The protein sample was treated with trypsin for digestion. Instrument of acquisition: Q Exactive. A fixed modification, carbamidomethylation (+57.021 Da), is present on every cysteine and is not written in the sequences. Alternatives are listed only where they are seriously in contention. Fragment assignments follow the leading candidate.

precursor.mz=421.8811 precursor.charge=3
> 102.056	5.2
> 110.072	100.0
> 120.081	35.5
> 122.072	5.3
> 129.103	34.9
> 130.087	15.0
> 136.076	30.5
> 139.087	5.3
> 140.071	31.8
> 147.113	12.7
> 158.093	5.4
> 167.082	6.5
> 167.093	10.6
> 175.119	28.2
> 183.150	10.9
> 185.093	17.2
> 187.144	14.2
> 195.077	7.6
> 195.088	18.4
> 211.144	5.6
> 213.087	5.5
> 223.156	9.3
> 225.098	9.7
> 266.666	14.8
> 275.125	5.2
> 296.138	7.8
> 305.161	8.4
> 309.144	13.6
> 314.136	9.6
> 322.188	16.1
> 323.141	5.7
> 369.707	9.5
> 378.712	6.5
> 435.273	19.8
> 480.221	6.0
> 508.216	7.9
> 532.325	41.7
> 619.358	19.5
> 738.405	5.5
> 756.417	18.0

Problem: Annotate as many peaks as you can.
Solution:
- y(1), 175.119
- y(2), 322.188
- y(3), 435.273
- y(4), 532.325
- y(4)²⁺, 266.666
- y(5), 619.358
- y(6), 756.417
- y(6)²⁺, 378.712
- b(2), 213.087
- b(3), 314.136
- b(5), 508.216
- b(6)²⁺, 323.141
- y(1)-NH3, 158.093
- y(2)-NH3, 305.161
- y(6)-H2O, 738.405
- y(6)-H2O²⁺, 369.707
- b(2)-H2O, 195.077
- a(2), 185.093
- a(5), 480.221
- GH-CO internal, 167.093
- PL-CO internal, 183.150
- GH internal, 195.088
- PL internal, 211.144
- HS internal, 225.098
- HH internal, 275.125
- TGH internal, 296.138
- immonium H, 110.072
- immonium F, 120.081

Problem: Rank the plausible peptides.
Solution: [Gln->pyro-Glu]-QTTGHHSPLFR
Confidence in the match: high, 99%